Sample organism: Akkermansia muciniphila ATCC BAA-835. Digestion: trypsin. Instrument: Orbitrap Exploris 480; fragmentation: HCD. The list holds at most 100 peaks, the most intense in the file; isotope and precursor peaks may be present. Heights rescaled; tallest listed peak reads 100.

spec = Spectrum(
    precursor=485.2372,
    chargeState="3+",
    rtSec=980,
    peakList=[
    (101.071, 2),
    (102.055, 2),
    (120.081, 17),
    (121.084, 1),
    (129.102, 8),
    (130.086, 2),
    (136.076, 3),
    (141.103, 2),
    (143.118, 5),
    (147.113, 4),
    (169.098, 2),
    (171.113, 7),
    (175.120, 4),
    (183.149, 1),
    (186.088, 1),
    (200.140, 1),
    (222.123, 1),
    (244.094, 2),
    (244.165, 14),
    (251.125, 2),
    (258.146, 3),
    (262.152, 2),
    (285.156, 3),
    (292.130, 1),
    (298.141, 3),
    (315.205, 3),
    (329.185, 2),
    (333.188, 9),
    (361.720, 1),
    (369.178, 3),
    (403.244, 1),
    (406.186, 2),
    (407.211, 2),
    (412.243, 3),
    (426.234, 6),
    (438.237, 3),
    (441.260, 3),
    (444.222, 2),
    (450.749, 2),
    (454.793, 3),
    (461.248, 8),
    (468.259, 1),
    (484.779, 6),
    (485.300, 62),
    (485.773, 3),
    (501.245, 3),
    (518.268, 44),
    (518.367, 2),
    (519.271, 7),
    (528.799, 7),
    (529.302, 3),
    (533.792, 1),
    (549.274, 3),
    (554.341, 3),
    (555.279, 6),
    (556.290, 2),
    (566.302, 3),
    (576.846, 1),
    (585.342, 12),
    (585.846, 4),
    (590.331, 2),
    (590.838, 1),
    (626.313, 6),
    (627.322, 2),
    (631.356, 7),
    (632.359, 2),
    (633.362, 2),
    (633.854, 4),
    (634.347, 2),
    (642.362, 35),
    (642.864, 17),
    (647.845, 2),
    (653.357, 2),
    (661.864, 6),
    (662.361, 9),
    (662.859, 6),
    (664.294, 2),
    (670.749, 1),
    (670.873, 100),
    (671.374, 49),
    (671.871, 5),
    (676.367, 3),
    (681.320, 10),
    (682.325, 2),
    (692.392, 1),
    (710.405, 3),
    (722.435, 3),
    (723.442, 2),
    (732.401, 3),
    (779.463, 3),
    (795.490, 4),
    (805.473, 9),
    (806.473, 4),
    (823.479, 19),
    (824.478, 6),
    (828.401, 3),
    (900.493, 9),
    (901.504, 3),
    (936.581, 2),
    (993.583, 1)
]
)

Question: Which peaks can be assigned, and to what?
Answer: 147.113 = y(1), 438.237 = y(3), 566.302 = y(4), 681.320 = y(5), 828.401 = y(6), 258.146 = b(2), 426.234 = b(4), 555.279 = b(5), 626.313 = b(6), 129.102 = y(1)-H2O, 130.086 = y(1)-NH3, 549.274 = y(4)-NH3, 664.294 = y(5)-NH3, 406.186 = y(6)-NH3++, 169.098 = b(3)-H2O++, 101.071 = imm Q, 102.055 = imm E, 120.081 = imm F, 136.076 = imm Y, 121.084 = imm F M+1, 627.322 = b(6) M+1, 682.325 = y(5) M+1

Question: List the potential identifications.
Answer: KEPAEAFDQYQK
Conf.: 0.99
Likely also present: LGNIRPATIGQASR [z=3] - 171.113 = b(2), 175.120 = y(1), 262.152 = y(2), 285.156 = b(3), 333.188 = y(3), 461.248 = y(4), 518.268 = y(5), 554.341 = b(5), 631.356 = y(6), 722.435 = b(7), 732.401 = y(7), 823.479 = b(8), 900.493 = y(9), 993.583 = b(10)